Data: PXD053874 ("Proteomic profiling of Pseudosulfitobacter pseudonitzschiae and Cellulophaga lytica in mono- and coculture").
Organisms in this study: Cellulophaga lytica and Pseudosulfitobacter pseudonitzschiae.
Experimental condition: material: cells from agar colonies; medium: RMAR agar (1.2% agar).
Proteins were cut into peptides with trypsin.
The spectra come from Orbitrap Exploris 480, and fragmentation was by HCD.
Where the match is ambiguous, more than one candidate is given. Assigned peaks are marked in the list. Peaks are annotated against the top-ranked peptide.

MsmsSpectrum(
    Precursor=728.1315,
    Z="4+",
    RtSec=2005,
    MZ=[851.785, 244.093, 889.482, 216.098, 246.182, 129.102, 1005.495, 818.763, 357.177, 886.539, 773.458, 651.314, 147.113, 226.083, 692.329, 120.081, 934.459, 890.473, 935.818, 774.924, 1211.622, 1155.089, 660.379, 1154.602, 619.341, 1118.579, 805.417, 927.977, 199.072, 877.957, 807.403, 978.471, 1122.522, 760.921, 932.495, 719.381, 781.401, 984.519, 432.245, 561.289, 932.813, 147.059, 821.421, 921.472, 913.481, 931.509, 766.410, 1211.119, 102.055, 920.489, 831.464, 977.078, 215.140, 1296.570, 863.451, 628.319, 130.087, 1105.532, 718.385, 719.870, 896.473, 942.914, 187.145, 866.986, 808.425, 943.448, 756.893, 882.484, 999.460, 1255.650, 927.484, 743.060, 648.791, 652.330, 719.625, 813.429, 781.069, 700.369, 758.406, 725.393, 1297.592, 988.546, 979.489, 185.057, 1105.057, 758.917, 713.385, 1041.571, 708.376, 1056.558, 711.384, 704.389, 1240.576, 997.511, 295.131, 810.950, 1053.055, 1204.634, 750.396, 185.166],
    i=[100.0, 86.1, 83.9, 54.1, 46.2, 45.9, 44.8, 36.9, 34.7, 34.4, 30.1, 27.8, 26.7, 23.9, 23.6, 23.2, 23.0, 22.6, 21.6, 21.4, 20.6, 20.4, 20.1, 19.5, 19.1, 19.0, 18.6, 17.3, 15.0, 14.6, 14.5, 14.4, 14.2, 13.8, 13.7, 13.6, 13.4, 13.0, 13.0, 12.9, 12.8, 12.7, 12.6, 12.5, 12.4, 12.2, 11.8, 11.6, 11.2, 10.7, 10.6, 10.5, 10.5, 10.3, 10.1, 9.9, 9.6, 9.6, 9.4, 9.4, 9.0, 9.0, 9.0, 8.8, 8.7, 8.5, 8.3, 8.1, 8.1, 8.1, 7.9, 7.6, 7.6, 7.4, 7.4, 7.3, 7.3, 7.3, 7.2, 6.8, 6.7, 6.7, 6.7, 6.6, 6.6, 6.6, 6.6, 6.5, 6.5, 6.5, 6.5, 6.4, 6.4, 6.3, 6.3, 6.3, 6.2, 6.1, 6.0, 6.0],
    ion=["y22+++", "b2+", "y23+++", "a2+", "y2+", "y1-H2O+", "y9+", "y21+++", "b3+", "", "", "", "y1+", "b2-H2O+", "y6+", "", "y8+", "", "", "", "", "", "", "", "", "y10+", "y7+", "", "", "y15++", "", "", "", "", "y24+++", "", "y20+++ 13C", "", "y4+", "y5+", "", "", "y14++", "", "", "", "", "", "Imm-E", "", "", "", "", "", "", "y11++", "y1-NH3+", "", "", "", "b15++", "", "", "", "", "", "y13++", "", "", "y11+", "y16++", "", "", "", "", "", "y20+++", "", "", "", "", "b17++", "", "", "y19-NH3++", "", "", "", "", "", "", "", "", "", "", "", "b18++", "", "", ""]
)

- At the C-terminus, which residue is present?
  The residue is lysine (K).

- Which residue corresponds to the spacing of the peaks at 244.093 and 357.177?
  The residue mass of leucine or isoleucine (L/I) is 113.084, which matches the gap of 113.084.

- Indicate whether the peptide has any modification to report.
  No modification to report.

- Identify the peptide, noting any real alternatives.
  NEIVLDRDTVLEKEHIAEIMEADVK
Match confidence: 0.99
Lower-ranked matches: none in contention

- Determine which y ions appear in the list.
  y1, y2, y4, y5, y6, y7, y8, y9, y10, y11, y13, y14, y15, y16, y20, y21, y22, y23 and y24.

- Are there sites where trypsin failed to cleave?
  2: after R7 and K13.

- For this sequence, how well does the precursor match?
  Theoretical m/z = 728.1286, thus error = +4.0 ppm.

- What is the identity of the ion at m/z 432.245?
  Peak at m/z 432.245, assigned y4+: the last 4 residues (ADVK), charge 1+.